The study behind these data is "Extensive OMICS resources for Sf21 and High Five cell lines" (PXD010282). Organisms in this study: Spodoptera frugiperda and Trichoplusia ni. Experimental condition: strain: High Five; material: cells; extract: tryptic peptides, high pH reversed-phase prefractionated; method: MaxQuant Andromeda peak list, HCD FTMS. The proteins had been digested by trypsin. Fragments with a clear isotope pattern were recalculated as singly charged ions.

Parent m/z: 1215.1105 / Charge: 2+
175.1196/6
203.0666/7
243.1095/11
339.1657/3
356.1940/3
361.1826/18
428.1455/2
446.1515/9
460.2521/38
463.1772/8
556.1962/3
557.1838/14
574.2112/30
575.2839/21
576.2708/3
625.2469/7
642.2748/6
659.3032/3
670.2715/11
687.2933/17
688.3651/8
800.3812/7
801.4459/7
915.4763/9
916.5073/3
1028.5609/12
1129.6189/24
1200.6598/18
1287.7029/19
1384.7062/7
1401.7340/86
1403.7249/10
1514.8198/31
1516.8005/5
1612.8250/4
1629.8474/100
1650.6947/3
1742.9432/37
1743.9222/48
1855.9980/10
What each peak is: 175.1196 [y(1) +R], 361.1826 [y(3) +GE], 460.2521 [y(4) +V], 575.2839 [y(5) +D], 688.3651 [y(6) +I], 801.4459 [y(7) +L], 1028.5609 [y(9) +LN], 1129.6189 [y(10) +T], 1200.6598 [y(11) +A], 1287.7029 [y(12) +S], 1401.7340 [y(13) +N], 1514.8198 [y(14) +I], 1629.8474 [y(15) +D], 1742.9432 [y(16) +I], 1855.9980 [y(17) +I], 203.0666 [b(2) +SD], 446.1515 [b(4) +EN], 574.2112 [b(5) +Q], 687.2933 [b(6) +I], 800.3812 [b(7) +I], 1384.7062 [y(13)-NH3], 1612.8250 [y(15)-NH3], 428.1455 [b(4)-H2O], 556.1962 [b(5)-H2O], 557.1838 [b(5)-NH3], 670.2715 [b(6)-NH3], 659.3032 [a(6)], 243.1095 [internal-NQ], 356.1940 [internal-NQI]
Proposed sequence: SDENQIIDINSATLNLIDVGER 99%
Mods: none
Precursor error: -0.7 ppm
Share of listed intensity explained: 84%
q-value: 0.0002
Source protein: Uncharacterized protein LOC113499841 isoform X1 (LOC113499841, A0A7E5W6S0)
Precursor neutral mass: 2428.206 Da
Order taken from the database: S1-D2, E3-N4, L14-N15, G20-E21